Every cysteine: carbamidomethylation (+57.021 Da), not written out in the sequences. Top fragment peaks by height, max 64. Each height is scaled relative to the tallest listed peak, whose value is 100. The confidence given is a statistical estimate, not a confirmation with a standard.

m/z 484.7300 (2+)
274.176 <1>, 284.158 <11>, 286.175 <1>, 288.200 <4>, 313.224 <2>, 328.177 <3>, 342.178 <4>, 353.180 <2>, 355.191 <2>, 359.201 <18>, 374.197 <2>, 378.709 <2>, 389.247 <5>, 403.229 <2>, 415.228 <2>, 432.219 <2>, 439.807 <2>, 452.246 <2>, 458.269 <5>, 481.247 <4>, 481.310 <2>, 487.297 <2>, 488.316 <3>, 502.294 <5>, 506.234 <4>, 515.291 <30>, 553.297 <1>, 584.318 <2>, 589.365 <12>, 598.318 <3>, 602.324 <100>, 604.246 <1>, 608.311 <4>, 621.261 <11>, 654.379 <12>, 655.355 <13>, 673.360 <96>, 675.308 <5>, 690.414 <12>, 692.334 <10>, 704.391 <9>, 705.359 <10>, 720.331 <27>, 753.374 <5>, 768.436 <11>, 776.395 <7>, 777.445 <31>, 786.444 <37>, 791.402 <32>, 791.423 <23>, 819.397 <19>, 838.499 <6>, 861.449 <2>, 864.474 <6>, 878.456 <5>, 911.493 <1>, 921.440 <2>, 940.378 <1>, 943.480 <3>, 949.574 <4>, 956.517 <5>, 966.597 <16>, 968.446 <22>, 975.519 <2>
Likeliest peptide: [Gln->pyro-Glu]-QEHKDVVM
Certainty: 90%
Chemical formula: C41H65N11O14S
Monoisotopic mass: 967.4433 Da
Precursor neutral mass: 967.445 Da
Labelled peaks: 506.234 [b(4)] | 604.246 [b(5)-NH3] | 621.261 [b(5)] | 692.334 [a(6)] | 720.331 [b(6)] | 791.402 [a(7)] | 819.397 [b(7)] | 968.446 [precursor]

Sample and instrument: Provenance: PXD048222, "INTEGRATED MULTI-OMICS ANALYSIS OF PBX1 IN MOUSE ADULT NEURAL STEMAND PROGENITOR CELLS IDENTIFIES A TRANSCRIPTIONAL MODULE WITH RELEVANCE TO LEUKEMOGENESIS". Taxon: Mus musculus. The proteins had been digested by trypsin. The data come from timsTOF Pro 2. Fragment peaks have been charge-reduced to 1+ wherever their charge could be determined.